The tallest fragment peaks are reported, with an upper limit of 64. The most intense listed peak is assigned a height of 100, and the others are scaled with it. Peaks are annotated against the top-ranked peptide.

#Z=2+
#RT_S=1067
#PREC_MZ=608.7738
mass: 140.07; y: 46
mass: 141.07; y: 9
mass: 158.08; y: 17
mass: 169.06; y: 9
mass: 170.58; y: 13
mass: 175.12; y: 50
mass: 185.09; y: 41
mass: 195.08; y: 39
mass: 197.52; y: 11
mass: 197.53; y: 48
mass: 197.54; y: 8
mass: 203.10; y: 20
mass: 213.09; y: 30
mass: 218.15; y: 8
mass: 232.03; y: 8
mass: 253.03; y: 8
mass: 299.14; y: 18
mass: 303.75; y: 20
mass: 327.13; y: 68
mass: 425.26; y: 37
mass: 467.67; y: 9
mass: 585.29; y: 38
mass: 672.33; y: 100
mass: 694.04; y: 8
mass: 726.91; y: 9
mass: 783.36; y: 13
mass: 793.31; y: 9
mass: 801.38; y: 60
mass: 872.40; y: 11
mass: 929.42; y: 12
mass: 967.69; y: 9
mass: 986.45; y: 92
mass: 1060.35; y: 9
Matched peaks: 175.12 [y1], 425.26 [y3], 585.29 [y4], 672.33 [y5], 801.38 [y6], 872.40 [y7], 929.42 [y8], 986.45 [y9], 783.36 [y6-18], 213.09 [b2-18], 327.13 [b4-18], 203.10 [a2]
Call: ETGGAESC[Carbamidomethyl]HIR, secure, 99%
Formula: C47H77N17O19S
Theoretical neutral mass: 1215.5302 Da
Precursor error: +2.3 ppm
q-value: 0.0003
Protein match: Pentraxin-related protein PTX3 (PTX3, A0A3Q2LN10)
Order taken from the database: E1-T2, H9-I10

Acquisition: Species: Equus caballus. Experimental condition: material: dental pulp of cheek tooth; extract: guanidine hydrochloride extract. Proteins were proteolysed with trypsin. The instrument in this experiment was Q Exactive HF.